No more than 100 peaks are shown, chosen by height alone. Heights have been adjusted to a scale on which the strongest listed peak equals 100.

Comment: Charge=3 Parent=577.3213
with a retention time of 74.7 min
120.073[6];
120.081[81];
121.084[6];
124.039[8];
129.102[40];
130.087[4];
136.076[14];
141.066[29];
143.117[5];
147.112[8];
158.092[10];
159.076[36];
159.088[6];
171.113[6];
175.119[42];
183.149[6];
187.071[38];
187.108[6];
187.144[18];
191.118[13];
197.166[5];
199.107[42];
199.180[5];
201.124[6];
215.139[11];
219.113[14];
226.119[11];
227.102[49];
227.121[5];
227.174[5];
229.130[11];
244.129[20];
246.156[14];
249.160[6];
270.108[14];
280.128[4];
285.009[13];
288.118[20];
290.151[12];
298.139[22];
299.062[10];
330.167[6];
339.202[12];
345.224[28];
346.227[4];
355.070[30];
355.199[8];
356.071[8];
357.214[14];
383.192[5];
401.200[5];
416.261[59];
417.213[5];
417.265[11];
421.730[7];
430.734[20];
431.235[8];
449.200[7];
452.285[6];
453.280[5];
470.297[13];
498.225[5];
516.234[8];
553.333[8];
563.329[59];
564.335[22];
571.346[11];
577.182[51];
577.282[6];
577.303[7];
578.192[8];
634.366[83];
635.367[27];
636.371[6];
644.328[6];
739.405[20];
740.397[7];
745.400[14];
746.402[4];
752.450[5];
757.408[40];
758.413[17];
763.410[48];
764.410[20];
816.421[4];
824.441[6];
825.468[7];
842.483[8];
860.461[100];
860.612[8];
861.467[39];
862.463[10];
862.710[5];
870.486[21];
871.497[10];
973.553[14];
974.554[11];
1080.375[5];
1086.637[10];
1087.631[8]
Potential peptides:
1) GETLDKLLPEAFAVAR	99%
Elemental formula: C78H128N20O24 | Monoisotopic mass: 1728.9410 Da | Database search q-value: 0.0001 | Precursor neutral mass: 1728.942 Da | Stretches of unproven order: G1-E2
Assigned peaks: y1 (175.119), y2 (246.156), y3 (345.224), y4 (416.261), y5 (563.329), y6 (634.366), y7 (763.410), y8 (860.461), y8^2 (430.734), y9 (973.553), y10 (1086.637), b2 (187.071), b3 (288.118), b4 (401.200), b5 (516.234), b6 (644.328), b7 (757.408), b8 (870.486), y1-NH3 (158.092), y2-NH3 (229.130), y7-H2O (745.400), y8-H2O^2 (421.730), b3-H2O (270.108), b4-H2O (383.192), a2 (159.076), internal AV-CO (143.117), internal AV (171.113), internal TL-CO (187.144), internal AF-CO (191.118), internal PE-CO (199.107), internal LL-CO (199.180), internal TL (215.139), internal AF (219.113), internal PE (227.102), internal LL (227.174), internal DK (244.129), internal PEA-H2O (280.128), internal AFA (290.151), internal PEA (298.139), internal TLD (330.167), internal LDK (357.214), internal LDKL (470.297), imm(F) (120.081), imm(F) iso1 (121.084), y3 iso1 (346.227), y4 iso1 (417.265), y8^2 iso1 (431.235), y5 iso1 (564.335), y6 iso1 (635.367), y6 iso2 (636.371), y7-H2O iso1 (746.402), b7 iso1 (758.413), y7 iso1 (764.410), y8 iso1 (861.467), y8 iso2 (862.463), b8 iso1 (871.497), y9 iso1 (974.554), y10 iso1 (1087.631)

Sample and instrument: The digest was prepared with trypsin. Spectra were recorded on Q Exactive using HCD fragmentation.